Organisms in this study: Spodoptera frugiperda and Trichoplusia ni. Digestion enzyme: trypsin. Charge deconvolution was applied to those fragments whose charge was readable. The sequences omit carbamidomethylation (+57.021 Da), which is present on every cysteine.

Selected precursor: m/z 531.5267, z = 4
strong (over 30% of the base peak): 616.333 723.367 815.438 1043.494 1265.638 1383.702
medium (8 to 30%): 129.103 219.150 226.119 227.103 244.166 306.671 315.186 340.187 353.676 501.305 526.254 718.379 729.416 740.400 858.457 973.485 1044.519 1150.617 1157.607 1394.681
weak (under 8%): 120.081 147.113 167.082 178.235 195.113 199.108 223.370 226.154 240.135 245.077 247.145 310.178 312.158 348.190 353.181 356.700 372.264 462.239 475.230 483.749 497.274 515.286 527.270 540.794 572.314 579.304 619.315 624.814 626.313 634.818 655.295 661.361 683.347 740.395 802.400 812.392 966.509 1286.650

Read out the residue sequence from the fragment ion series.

Since the precursor at m/z 531.5267 has charge 4+, its neutral mass is 2122.078 Da.

y ladder (C-terminus first), start = water + proton (19.018):
y1 147.113: +128.095 = K
y2 244.166: +97.053 = P
y3 372.264: +128.098 = K
y4 501.305: +129.041 = E
y5 616.333: +115.028 = D
y6 729.416: +113.083 = L/I
y7 858.457: +129.041 = E
y8 973.485: +115.028 = D
y9 1044.519: +71.034 = A
y10 1157.607: +113.088 = L/I
y11 1286.650: +129.043 = E
y12 1383.702: +97.052 = P
Remaining mass between the last y ion and MH+: 739.38 = residues left unassigned

The b-ion series, read from the N-terminus, with a start of 1.007 (one proton):
b? 515.286: +514.279 = residues left unassigned
b? 740.395: +225.109 = possibly P + Q
b? 1150.617: +410.222 = residues left unassigned
b? 1265.638: +115.021 = D
b? 1394.681: +129.043 = E

Partial sequence: [514.279][225.109]PELADELDEKPK. Leu and Ile weigh the same, so both are written L.

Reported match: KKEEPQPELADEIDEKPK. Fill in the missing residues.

514.279 Da is KKEE, whose residues add up to 514.275.
225.109 Da is PQ, whose residues add up to 225.111.
Total: 2122.079 Da calculated, 2122.078 Da from the precursor.

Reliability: near certain, 99%
What each peak is:
| m/z | ion |
|---|---|
| 129.103 | b2 2+ |
| 147.113 | y1 |
| 199.108 | int(EP-CO) |
| 226.119 | int(PQ) |
| 226.154 | y2-H2O |
| 227.103 | int(EP) |
| 244.166 | y2 |
| 245.077 | int(DE) |
| 306.671 | b5 2+ |
| 340.187 | int(PEL) |
| 356.700 | y6-NH3 2+ |
| 372.264 | y3 |
| 483.749 | b8 2+ |
| 497.274 | b4-H2O |
| 501.305 | y4 |
| 515.286 | b4 |
| 526.254 | int(PELAD) |
| 527.270 | precursor-NH3 4+ |
| 579.304 | y10 2+ |
| 616.333 | y5 |
| 624.814 | b11-NH3 2+ |
| 634.818 | y11-H2O 2+ |
| 655.295 | int(PELADE) |
| 683.347 | y12-H2O 2+ |
| 723.367 | b6-NH3 |
| 729.416 | y6 |
| 740.395 | b6 |
| 858.457 | y7 |
| 973.485 | y8 |
| 1044.519 | y9 |
| 1150.617 | b10 |
| 1157.607 | y10 |
| 1265.638 | b11 |
| 1286.650 | y11 |
| 1383.702 | y12 |
| 1394.681 | b12 |